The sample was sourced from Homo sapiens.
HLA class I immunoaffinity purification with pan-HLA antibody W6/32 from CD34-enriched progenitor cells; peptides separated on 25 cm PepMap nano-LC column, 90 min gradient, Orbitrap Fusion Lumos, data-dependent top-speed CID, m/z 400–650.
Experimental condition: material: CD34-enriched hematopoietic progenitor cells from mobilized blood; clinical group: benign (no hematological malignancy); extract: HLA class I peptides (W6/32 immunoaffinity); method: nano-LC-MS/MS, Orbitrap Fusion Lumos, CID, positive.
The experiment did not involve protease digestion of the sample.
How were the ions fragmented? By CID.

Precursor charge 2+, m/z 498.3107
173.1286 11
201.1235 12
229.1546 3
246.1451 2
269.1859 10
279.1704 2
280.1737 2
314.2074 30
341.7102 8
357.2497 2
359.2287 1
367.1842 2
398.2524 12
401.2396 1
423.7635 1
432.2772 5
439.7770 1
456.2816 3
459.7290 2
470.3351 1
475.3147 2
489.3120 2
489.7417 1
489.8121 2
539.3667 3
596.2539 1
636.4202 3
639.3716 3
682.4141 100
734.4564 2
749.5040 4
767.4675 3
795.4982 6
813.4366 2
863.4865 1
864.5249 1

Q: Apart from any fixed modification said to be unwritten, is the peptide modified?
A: Negative.

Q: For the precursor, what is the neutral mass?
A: Neutral mass = 2 × (m/z − 1.00728) = 994.607 Da.

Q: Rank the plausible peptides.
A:
  SLIPDIKPL - 0.99

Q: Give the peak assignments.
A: 173.1286 a2, 201.1235 b2, 229.1546 y2, 314.2074 b3, 341.7102 y6++, 357.2497 y3, 398.2524 y7++, 470.3351 y4, 639.3716 b6, 682.4141 y6, 767.4675 b7, 795.4982 y7, 864.5249 b8

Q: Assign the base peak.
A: For m/z 682.4141, the assignment is y6: the last 6 residues (PDIKPL), charge 1+.

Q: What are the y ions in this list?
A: y2, y3, y4, y6 and y7.

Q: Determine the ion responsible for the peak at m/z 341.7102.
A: For m/z 341.7102, the assignment is y6++: the last 6 residues (PDIKPL), charge 2+.